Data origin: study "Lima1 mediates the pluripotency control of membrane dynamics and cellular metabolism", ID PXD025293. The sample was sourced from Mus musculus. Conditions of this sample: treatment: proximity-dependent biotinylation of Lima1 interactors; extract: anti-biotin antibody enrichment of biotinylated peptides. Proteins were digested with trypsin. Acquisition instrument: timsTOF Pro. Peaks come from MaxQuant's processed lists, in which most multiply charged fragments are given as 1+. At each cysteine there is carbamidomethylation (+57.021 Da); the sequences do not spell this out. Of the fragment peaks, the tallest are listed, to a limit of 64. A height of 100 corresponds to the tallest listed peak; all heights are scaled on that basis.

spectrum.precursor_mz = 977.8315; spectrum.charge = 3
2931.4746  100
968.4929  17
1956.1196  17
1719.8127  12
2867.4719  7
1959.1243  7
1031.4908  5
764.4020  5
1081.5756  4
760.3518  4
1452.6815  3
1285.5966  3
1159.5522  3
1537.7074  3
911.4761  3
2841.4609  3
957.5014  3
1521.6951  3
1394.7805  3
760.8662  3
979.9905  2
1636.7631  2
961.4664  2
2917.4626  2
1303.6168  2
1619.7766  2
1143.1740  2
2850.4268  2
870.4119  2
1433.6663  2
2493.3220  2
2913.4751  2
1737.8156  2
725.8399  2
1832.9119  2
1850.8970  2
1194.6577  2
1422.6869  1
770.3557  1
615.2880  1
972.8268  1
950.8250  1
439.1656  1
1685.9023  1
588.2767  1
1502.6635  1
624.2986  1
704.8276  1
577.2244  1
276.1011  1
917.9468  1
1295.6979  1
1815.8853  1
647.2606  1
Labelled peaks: [(764.4020, "y6"), (911.4761, "y7 +F"), (968.4929, "y8 +G"), (1081.5756, "y9 +L"), (1194.6577, "y10 +L"), (1295.6979, "y11 +T"), (1394.7805, "y12 +V"), (1685.9023, "y15 +GFS"), (2493.3220, "y23"), (276.1011, "b2 +M(+15.99)Q"), (439.1656, "b3 +Y"), (647.2606, "b5 +HA"), (760.3518, "b6 +L"), (1031.4908, "b9 +SLA"), (1159.5522, "b10 +Q"), (1303.6168, "b12 +SG"), (725.8399, "b13^2+ +F"), (1537.7074, "b14 +S"), (1636.7631, "b15 +V"), (1737.8156, "b16 +T"), (1850.8970, "b17 +L"), (615.2880, "b11-NH3^2+"), (1285.5966, "b12-H2O"), (1433.6663, "b13-NH3"), (1619.7766, "b15-NH3"), (1719.8127, "b16-H2O"), (1832.9119, "b17-H2O"), (2931.4746, "p")]
Peptide call: M(+15.99)QYHALSLAQSGFSVTLLGFYNSKPR - 0.99
Mods: oxidation on M1
Chemical formula: C133H203N35O38S
Monoisotopic mass: 2930.4749 Da
Precursor error: -0.8 ppm
Share of listed intensity explained: 72%
Backbone bonds with an ion: 16 of 25
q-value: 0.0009
From protein: Chitobiosyldiphosphodolichol beta-mannosyltransferase (Alg1, Q921Q3)
Position in protein: 49-74
Species: Mus musculus
Residues the ladder does not order: M1-Q2, H4-A5, S7-A9, Y21-R26